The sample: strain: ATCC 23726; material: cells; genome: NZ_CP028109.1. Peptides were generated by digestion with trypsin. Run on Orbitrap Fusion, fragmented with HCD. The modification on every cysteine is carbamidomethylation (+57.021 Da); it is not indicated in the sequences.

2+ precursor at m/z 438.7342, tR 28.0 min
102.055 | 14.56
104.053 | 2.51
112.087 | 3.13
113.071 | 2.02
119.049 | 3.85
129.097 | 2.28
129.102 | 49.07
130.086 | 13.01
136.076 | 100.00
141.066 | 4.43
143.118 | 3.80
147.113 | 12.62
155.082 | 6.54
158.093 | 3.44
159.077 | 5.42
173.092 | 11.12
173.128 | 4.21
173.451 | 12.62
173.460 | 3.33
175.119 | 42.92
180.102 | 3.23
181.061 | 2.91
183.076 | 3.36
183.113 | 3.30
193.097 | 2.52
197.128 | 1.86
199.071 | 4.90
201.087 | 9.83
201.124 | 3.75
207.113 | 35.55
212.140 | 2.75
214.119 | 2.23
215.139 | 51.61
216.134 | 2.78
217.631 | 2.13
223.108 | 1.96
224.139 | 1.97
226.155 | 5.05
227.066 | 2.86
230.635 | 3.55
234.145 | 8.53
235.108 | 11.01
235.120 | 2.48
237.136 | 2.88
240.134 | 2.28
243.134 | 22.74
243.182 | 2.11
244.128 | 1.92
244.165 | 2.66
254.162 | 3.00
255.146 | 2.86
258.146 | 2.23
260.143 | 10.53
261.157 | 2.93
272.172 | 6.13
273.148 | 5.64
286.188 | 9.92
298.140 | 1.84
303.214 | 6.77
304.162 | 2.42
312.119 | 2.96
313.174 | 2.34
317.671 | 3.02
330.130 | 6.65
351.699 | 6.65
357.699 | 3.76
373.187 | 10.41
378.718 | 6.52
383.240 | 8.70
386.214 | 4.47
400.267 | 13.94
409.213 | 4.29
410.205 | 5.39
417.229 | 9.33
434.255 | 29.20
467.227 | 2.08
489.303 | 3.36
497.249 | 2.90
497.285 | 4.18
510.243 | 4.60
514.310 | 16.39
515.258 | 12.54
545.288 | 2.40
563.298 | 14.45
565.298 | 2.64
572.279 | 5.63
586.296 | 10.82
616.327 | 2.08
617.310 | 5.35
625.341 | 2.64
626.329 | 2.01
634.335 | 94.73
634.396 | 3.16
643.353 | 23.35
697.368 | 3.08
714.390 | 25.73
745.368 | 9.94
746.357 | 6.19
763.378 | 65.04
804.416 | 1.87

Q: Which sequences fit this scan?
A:
1) IEAEMKR, confident

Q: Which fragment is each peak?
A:
634.34,y5+
763.38,y6+
215.14,a2+
175.12,y1+
434.26,y3+
243.13,b2+
102.06,immonium E
563.30,y4+
373.19,y6-H2O++
745.37,y6-H2O+
286.19,y2-NH3+
417.23,y3-NH3+
303.21,y2+
330.13,int(EAE)
746.36,y6-NH3+
273.15,y4-H2O++
617.31,y5-NH3+
158.09,y1-NH3+
112.09,immonium R-NH3
317.67,y5++
312.12,int(EAE-H2O)
104.05,immonium M
545.29,y4-H2O+
616.33,y5-H2O+

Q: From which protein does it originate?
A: Threonine--tRNA ligase (thrS, Q8RFS6), residues 101 to 107.

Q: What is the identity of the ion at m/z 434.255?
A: Assignment for m/z 434.255: y3+, i.e. the last 3 residues (MKR), charge 1+.

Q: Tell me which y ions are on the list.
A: y1, y2, y3, y4, y5 and y6.

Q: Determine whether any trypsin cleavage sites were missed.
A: Uncut after K6; total 1.